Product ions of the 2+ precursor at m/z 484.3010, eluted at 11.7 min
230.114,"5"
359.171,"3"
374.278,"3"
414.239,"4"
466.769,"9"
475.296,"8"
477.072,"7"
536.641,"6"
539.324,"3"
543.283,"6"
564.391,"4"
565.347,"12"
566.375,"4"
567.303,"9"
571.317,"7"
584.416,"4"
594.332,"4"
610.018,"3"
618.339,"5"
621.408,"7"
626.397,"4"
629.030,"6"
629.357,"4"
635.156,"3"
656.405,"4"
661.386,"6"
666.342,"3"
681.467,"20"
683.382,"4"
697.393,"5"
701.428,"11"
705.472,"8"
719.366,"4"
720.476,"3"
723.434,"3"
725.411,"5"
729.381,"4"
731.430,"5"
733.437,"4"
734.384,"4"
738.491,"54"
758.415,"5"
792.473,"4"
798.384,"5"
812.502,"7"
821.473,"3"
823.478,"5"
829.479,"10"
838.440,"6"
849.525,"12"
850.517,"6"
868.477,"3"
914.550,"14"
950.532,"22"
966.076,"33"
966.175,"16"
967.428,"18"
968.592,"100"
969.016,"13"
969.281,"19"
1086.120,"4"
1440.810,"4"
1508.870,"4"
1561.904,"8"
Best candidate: TQGPPLKKV
Certainty: near certain, 99%
Other possibilities: none found
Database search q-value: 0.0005
From protein: Cyclin-dependent kinase 8 (CDK8, P49336)
Residues: 396-404
Ion assignments:
mz,ion
738.491,y7
681.467,y6
849.525,y8-NH3
475.296,precursor-H2O^2
850.517,b8
230.114,b2
594.332,b6
584.416,y5
374.278,y3

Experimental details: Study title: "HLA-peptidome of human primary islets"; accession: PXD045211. Derived from Homo sapiens. Islets lysed by bead beating in IGEPAL buffer; HLA-I complexes immunoprecipitated with W6/32 beads, peptides acid-eluted, 5 kDa filtered, C18 cleaned; nanoElute Aurora C18 60 min gradient on timsTOF SCP, DDA-PASEF. Recorded for this sample: material: pancreatic islets; clinical group: non-diabetic donor; treatment: none (untreated); extract: HLA class I-bound peptides (W6/32 immunoprecipitation). Enzyme: none (no digestion step). The spectra were recorded on timsTOF SCP.